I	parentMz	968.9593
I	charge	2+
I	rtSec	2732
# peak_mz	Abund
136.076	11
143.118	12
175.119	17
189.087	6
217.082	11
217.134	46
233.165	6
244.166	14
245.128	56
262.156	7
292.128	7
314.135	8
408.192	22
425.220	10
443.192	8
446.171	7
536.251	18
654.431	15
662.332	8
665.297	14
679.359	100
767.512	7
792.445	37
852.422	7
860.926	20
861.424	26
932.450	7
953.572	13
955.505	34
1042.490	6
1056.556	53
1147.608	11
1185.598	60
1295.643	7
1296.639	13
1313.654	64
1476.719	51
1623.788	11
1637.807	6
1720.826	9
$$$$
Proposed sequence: SEPFYQETYLPYMIR (very strong)
PTMs: none | Bond coverage: 10 of 14 | Protein: DNA-dependent protein kinase catalytic subunit (PRKDC, P78527) | Protein positions: 3032-3046 | Taxon: Homo sapiens | Neutral mass: 1935.904 Da | Stretches of unproven order: S1-E2, P11-I14
Peak labels: 679.359 y5; 1313.654 y10; 1185.598 y9; 245.128 internal PF; 1056.556 y8; 1476.719 y11; 217.134 internal PF-CO; 792.445 y6; 955.505 y7; 861.424 y13 2+ isotope; 408.192 internal PFY; 860.926 y13 2+; 536.251 internal PFYQ; 175.119 y1; 665.297 internal PFYQE; 1296.639 y10-NH3; 217.082 b2; 136.076 Imm-Y; 1623.788 y12; 662.332 y5-NH3; 314.135 b3; 443.192 b4-H2O; 1295.643 y10-H2O; 292.128 internal YQ; 189.087 a2

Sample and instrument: The sample is from Homo sapiens. Sample conditions: run type: fraction series; strain: Hep3B; material: cells; health: hepatocellular carcinoma; method: Q Exactive, data-dependent LC-MS/MS; fraction: fraction 9. Fragmentation technique: HCD.